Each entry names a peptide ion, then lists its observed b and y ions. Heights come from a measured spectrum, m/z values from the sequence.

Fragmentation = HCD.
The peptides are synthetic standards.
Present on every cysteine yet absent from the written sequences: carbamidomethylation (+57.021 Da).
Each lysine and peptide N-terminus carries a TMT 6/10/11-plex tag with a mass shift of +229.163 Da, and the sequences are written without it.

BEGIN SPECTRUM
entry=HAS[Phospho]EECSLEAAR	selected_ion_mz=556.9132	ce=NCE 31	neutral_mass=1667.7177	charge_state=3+
m/z        Height (%) Annotation
================================
175.119    52         y1+
184.118    5          b1++
219.637    3          b2++
246.156    9          y2+
280.164    5          y5++
303.136    6          b3++
317.193    49         y3+
367.229    39         b1+
367.657    4          b4++
403.695    8          y7++
432.179    15         b5++
438.266    20         b2+
446.236    92         y4+
559.320    67         y5+
646.352    100        y6+
806.383    47         y7+
863.350    7          b5+
935.425    9          y8+
END SPECTRUM

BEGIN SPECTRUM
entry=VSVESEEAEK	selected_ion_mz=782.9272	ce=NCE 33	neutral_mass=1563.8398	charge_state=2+
m/z        Height (%) Annotation
================================
329.239    100        b1+
376.276    78         y1+
416.271    55         b2+
505.318    26         y2+
515.339    37         b3+
576.355    43         y3+
644.382    52         b4+
705.398    29         y4+
731.414    13         b5+
834.441    12         y5+
860.456    20         b6+
921.473    35         y6+
989.499    22         b7+
1050.515   23         y7+
1060.536   13         b8+
1149.584   10         y8+
1189.579   16         b9+
1236.616   42         y9+
END SPECTRUM

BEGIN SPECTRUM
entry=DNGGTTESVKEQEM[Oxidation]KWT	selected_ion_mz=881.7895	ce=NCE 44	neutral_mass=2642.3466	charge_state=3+
m/z        Height (%) Annotation
================================
345.197    100        b1+
459.240    20         b2+
516.262    12         b3+
573.283    18         b4+
663.403    14         y3+
674.331    14         b5+
724.393    7          b10++
775.378    11         b6+
788.915    10         b11++
852.944    10         b12++
904.421    19         b7+
917.465    8          b13++
991.453    18         b8+
1090.521   10         b9+
END SPECTRUM

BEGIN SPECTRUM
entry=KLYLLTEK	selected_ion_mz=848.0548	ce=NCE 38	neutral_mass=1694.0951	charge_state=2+
m/z        Height (%) Annotation
================================
376.276    75         y1+
488.833    10         b4++
505.318    30         y2+
545.375    8          b5++
587.428    100        b1+
595.899    4          b6++
606.366    45         y3+
660.421    5          b7++
700.512    45         b2+
719.450    36         y4+
832.534    23         y5+
863.576    62         b3+
976.660    47         b4+
995.597    25         y6+
1089.744   37         b5+
1108.682   27         y7+
1190.791   15         b6+
1319.834   17         b7+
END SPECTRUM